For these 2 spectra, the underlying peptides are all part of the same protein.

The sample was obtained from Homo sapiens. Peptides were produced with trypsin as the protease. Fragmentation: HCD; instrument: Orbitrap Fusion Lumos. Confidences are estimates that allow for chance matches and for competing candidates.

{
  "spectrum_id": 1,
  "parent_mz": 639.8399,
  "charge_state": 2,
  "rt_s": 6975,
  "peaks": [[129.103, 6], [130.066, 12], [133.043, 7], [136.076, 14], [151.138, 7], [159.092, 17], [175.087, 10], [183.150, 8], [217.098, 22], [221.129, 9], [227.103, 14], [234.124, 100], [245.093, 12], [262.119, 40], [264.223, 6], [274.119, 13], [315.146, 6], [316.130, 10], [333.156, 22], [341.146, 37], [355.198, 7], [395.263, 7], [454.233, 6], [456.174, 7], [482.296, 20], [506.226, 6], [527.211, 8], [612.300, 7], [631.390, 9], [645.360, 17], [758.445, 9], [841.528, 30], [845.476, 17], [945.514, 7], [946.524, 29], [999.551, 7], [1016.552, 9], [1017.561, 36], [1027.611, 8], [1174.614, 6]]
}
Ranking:
  NFATSLYSMIK[+4.0251], 0.99
Ion assignments:
136.076 imm(Y)
151.138 y1
234.124 a2
245.093 b2-NH3
262.119 b2
264.223 y2
315.146 b3-H2O
316.130 b3-NH3
333.156 b3
395.263 y3
482.296 y4
645.360 y5
758.445 y6
845.476 y7
946.524 y8
999.551 y9-H2O
1017.561 y9

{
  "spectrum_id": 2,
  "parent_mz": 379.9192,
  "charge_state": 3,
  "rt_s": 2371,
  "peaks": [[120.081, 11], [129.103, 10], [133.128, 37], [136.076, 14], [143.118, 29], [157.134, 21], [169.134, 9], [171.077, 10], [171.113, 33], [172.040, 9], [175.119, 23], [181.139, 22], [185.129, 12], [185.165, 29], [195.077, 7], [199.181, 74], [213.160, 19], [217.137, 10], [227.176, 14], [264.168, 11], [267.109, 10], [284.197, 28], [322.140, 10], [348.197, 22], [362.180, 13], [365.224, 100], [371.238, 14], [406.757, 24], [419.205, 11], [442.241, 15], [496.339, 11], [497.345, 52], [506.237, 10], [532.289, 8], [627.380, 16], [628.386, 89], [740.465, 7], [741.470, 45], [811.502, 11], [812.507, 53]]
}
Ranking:
  LIVALMK[+4.0251]PSR[+6.0201], 0.99
Ion assignments:
143.118 int. VA-CO
157.134 int. AL-CO
171.113 int. VA
181.139 y1
185.129 int. AL
185.165 int. IV-CO
199.181 a2
213.160 int. IV
227.176 b2
264.168 int. MK[+4.0251]
284.197 int. IVA
348.197 y3-NH3
365.224 y3
371.238 y6^2+
406.757 y7^2+
497.345 y4
628.386 y5
741.470 y6
812.507 y7

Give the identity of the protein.
Annexin A5 (ANXA5, P08758).

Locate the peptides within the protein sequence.
LIVALMKPSR (80-89), NFATSLYSMIK (291-301).

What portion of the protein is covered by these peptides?
21 of 320 residues; coverage 7%.